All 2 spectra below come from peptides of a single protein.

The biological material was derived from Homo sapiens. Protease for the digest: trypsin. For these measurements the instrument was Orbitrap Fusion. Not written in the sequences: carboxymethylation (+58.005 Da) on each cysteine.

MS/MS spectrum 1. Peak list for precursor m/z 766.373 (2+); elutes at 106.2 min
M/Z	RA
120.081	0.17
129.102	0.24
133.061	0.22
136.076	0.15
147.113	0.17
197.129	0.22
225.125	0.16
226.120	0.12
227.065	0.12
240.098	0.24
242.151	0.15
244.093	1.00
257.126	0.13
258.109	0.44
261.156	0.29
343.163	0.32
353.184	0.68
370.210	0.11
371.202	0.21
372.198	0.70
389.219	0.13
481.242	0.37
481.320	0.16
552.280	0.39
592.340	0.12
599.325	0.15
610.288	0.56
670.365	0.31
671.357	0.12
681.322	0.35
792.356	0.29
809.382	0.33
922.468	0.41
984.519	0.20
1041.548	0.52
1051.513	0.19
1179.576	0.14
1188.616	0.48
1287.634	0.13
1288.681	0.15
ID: (-17.03)-QLQQELQEYQNK (near certain, 99%)
Marked peaks: 147.113 y1+ | 261.156 y2+ | 389.219 y3+ | 552.280 y4+ | 681.322 y5+ | 809.382 y6+ | 922.468 y7+ | 1051.513 y8+ | 1179.576 y9+ | 225.125 b2+ | 353.184 b3+ | 481.242 b4+ | 610.288 b5+ | 129.102 y1-H2O+ | 792.356 y6-NH3+ | 197.129 a2+ | 240.098 internal QE-H2O | 242.151 internal LQ | 257.126 internal QQ | 258.109 internal QE | 370.210 internal LQQ | 136.076 immonium Y

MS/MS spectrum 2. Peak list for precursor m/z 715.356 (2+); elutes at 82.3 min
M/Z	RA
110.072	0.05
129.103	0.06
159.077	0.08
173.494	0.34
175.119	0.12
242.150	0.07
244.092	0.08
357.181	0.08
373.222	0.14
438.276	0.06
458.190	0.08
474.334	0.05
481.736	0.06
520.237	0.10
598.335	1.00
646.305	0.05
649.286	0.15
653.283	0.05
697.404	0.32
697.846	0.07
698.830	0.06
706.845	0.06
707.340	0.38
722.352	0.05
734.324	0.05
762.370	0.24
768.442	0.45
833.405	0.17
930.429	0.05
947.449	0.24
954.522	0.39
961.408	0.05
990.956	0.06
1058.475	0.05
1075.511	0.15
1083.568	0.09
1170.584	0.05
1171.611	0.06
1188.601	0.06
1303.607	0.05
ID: TGTSEWAVPQPTR (near certain, 99%)
Marked peaks: 175.119 y1+ | 373.222 y3+ | 598.335 y5+ | 697.404 y6+ | 768.442 y7+ | 954.522 y8+ | 1083.568 y9+ | 159.077 b2+ | 458.190 b5-H2O+ | 706.845 precursor-NH3++
Probable second peptide in the scan: QDLQNALEESER (2+, m/z 716.34): 357.181 b3+ | 520.237 y4+ | 649.286 y5+ | 762.370 y6+ | 833.405 y7+ | 947.449 y8+ | 1075.511 y9+ | 1188.601 y10+

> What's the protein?
Intersectin-2 (ITSN2, Q9NZM3).